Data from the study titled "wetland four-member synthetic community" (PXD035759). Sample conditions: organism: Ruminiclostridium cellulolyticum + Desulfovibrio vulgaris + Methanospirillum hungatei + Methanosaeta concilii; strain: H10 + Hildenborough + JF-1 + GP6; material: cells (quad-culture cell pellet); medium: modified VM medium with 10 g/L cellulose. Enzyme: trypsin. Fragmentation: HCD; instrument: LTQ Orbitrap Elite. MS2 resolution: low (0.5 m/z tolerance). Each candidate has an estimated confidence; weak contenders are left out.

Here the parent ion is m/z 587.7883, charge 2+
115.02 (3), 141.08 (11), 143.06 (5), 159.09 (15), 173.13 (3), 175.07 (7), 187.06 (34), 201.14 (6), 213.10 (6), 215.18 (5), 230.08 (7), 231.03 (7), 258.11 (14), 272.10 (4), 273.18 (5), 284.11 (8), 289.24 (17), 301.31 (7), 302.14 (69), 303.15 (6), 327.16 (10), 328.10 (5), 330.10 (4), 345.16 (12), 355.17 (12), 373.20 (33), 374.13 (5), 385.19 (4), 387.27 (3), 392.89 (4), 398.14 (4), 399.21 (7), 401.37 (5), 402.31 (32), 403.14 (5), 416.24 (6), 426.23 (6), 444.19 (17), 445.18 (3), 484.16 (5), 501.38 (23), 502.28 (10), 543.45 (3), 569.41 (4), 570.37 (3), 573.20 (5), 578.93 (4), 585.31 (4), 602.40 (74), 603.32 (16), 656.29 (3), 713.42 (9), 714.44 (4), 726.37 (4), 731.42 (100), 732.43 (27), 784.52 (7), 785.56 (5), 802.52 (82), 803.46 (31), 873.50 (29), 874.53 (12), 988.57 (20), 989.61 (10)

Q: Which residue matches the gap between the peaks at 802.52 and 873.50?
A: For a gap of 70.98, the match is alanine (A), with residue mass 71.04.

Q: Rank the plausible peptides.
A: ADDAAETVLNR
Reliability: 0.99

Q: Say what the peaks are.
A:
159.09: a2
175.07: y1
187.06: b2
272.10: y2-NH3
284.11: b3-H2O
289.24: y2
302.14: b3
345.16: a4
355.17: b4-H2O
373.20: b4
374.13: b4 isotope
385.19: y3-NH3
402.31: y3
403.14: y3 isotope
416.24: a5
426.23: b5-H2O
444.19: b5
445.18: b5 isotope
501.38: y4
502.28: y4 isotope
573.20: b6
578.93: p-H2O^2+
585.31: y5-NH3
602.40: y5
603.32: y5 isotope
656.29: b7-H2O
713.42: y6-H2O
731.42: y6
732.43: y6 isotope
784.52: y7-H2O
802.52: y7
803.46: y7 isotope
873.50: y8
874.53: y8 isotope
988.57: y9
989.61: y9 isotope

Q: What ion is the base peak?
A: m/z 731.42 is y6: the last 6 residues (ETVLNR), charge 1+.